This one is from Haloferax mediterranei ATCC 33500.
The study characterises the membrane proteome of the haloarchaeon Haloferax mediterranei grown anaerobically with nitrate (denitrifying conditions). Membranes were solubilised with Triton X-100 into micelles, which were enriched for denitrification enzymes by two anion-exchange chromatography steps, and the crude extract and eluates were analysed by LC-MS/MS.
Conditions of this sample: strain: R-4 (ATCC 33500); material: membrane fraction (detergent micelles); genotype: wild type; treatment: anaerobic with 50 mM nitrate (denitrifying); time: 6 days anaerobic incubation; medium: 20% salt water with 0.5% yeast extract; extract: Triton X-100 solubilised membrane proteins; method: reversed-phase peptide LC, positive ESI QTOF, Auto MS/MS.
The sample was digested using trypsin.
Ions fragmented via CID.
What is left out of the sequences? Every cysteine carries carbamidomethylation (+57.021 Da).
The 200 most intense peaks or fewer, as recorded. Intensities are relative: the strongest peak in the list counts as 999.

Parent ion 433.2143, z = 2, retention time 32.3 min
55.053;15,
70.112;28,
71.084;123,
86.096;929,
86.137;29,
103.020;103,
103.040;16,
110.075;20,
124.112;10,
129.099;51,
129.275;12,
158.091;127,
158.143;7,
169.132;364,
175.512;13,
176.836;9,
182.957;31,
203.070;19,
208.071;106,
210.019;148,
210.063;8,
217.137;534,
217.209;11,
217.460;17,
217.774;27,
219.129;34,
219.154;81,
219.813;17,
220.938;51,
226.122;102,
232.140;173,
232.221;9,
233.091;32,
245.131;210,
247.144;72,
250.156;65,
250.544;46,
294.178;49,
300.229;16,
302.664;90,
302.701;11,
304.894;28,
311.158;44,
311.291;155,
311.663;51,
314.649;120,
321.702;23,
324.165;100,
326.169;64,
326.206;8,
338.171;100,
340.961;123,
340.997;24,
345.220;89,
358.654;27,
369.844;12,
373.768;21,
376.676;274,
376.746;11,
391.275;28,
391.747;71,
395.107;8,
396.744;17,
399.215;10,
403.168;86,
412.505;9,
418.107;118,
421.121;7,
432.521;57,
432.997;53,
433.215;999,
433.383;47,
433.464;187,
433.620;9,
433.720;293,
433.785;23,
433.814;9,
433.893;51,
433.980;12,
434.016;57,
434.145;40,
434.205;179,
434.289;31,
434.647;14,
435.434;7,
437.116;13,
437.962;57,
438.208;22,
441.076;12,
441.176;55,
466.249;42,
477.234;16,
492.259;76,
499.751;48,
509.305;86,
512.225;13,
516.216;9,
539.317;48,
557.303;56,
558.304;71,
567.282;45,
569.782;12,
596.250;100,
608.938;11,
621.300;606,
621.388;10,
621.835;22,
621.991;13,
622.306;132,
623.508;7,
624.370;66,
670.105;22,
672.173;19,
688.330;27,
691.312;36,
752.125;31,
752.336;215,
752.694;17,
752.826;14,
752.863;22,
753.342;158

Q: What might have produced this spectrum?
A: LMEM(ox)LGR, 0.90

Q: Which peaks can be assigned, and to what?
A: 86.096 imm L/I; 158.091 y1-17; 217.137 a2; 232.140 y2; 245.131 b2; 311.158 y5^2+; 345.220 y3; 376.676 y6^2+; 433.215 p^2+; 492.259 y4; 557.303 y5-64; 621.300 y5; 691.312 b6; 752.336 y6

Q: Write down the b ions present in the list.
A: b2 and b6.

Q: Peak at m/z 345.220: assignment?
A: The ion y3 accounts for m/z 345.220: the last 3 residues (LGR), charge 1+.

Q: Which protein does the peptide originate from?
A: Uncharacterized protein (BM92_12770, M0IVX8), residues 34 to 40.